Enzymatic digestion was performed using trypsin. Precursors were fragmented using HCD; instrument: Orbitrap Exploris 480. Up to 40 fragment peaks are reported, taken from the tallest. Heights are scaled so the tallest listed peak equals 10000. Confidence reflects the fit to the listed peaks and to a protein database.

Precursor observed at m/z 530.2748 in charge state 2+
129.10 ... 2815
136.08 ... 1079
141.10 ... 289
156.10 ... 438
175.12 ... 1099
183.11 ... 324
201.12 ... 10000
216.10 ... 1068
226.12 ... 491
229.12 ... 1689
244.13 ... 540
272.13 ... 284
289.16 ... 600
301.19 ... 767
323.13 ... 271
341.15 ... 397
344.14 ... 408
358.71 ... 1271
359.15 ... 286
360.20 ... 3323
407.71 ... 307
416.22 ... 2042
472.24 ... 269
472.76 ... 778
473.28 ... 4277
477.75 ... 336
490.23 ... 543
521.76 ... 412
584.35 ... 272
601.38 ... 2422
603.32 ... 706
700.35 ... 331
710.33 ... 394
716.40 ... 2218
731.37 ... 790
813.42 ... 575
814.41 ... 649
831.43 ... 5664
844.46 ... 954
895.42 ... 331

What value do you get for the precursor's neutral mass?
A neutral mass of 1058.535 Da follows from (m/z − 1.00728) × 2.

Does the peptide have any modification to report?
No, nothing to report.

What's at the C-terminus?
R (arginine).

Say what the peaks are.
175.12 -> y(1); 289.16 -> y(2); 360.20 -> y(3); 473.28 -> y(4); 601.38 -> y(5); 301.19 -> y(5)^2+; 716.40 -> y(6); 358.71 -> y(6)^2+; 831.43 -> y(7); 416.22 -> y(7)^2+; 472.76 -> y(8)^2+; 229.12 -> b(2); 344.14 -> b(3); 700.35 -> b(6); 272.13 -> y(2)-17; 584.35 -> y(5)-17; 813.42 -> y(7)-18; 814.41 -> y(7)-17; 407.71 -> y(7)-17^2+; 201.12 -> a(2); 521.76 -> parent-17^2+; 244.13 -> internal-DK; 359.15 -> internal-DDK; 472.24 -> internal-IDDK

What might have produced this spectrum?
DIDDKIANR
Estimated confidence: 99%
Next best: -

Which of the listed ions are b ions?
b2, b3 and b6.